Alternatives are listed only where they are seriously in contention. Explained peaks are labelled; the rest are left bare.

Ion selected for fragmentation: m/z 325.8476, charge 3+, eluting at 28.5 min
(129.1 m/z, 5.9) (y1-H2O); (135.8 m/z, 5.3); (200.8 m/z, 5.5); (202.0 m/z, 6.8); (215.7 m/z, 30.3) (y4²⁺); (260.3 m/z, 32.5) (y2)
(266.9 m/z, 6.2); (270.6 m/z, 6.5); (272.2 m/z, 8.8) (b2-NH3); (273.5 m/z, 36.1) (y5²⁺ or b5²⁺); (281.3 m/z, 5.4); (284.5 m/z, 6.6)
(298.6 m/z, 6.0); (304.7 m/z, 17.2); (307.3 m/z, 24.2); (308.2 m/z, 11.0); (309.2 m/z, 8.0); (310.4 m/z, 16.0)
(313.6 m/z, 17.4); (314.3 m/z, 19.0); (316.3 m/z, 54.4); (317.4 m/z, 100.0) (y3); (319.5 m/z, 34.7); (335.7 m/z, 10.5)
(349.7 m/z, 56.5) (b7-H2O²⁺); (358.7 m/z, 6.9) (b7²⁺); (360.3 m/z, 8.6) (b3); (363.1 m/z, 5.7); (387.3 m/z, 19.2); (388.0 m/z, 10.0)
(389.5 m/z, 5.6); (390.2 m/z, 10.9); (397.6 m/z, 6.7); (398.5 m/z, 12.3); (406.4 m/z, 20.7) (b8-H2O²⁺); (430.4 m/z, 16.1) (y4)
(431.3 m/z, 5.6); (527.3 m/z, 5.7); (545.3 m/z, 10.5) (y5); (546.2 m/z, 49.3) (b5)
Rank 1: KC[Carbamidomethyl]AADLGLK, 0.99
Mods: carbamidomethylation on C2
Chemical formula: C41H74N12O13S
Calculated mass: 974.5219 Da
Precursor error: -1.0 ppm
Share of listed intensity explained: 53%
Bonds covered: 5 of 8
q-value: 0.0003

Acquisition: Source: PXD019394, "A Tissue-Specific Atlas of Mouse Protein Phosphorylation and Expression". Sample from Mus musculus. Recorded for this sample: run type: fraction series; material: brain; extract: whole proteome, in-gel tryptic digest; fraction: 12. The protein sample was treated with trypsin for digestion. The peptide ions were fragmented by CID; the mass spectrometer was LTQ Orbitrap. Fragment tolerance: 0.5 m/z.